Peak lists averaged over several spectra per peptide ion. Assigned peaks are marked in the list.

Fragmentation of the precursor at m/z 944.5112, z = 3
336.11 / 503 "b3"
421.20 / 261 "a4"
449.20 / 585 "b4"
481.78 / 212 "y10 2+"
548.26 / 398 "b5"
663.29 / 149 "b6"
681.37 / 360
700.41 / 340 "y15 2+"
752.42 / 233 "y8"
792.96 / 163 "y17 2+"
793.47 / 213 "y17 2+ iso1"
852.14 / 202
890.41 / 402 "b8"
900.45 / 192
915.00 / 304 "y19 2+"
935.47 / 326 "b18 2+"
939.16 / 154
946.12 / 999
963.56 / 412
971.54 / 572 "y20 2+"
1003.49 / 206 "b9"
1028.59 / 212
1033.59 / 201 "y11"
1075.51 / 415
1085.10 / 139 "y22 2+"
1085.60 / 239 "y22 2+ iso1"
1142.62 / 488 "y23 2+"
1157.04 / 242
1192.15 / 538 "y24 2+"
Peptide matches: {"DYGIVDNIIDEGKPGLVAPLAGSVPPPK": 0.90}
PTMs: none | Formula: C129H207N31O40 | Calculated monoisotopic mass: 2830.5117 Da | Intensity explained: 67% | Cleavages seen: 11 of 27

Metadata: Derived from Zea mays. MS2 fragmentation method: CID.